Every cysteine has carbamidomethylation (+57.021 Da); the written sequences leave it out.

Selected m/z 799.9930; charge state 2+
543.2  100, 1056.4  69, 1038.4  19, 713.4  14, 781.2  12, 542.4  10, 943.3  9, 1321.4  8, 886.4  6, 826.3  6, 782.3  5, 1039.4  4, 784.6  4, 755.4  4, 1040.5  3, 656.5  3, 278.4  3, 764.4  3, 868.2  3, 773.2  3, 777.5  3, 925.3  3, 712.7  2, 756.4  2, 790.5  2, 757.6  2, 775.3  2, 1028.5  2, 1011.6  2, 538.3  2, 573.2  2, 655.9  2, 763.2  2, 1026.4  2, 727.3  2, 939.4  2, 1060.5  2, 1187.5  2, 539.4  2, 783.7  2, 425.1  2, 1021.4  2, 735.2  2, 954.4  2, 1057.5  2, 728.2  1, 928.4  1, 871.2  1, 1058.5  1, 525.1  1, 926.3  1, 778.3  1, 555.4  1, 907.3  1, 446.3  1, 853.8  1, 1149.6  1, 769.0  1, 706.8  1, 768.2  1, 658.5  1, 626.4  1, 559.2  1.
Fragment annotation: 543.2 = y5, 656.5 = y6, 713.4 = y7, 826.3 = y8, 773.2 = b7, 886.4 = b8, 943.3 = b9, 1056.4 = b10, 1321.4 = b13, 542.4 = b5-NH3, 755.4 = b7-H2O, 868.2 = b8-H2O, 925.3 = b9-H2O, 1038.4 = b10-H2O, 1028.5 = a10, 1057.5 = b10 M+1
Possible identities:
- LLGQFTLIGIPPAPR[Label:13C(6)] - confident
Modifications: a heavy SILAC label on R15; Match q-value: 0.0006; From protein: Stress-70 protein, mitochondrial (Hspa9, P38647); Protein positions: 499-513; Protein's organism: Mus musculus; Observed mass: 1597.971 Da; Order not fixed by the main ion series: L1-L7, P11-A13, P14-R15

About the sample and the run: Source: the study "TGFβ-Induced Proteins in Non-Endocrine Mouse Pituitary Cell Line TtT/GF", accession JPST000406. The sample is from Mus musculus. Recorded for this sample: strain: TtT/GF; material: cultured cells; silac mix: vehicle (light) and SB431542 TGFβ receptor I inhibitor (heavy); fraction: fraction 24. The protease here was trypsin. Instrument: LTQ Orbitrap. The fragment scans are low resolution (about ±0.5 m/z).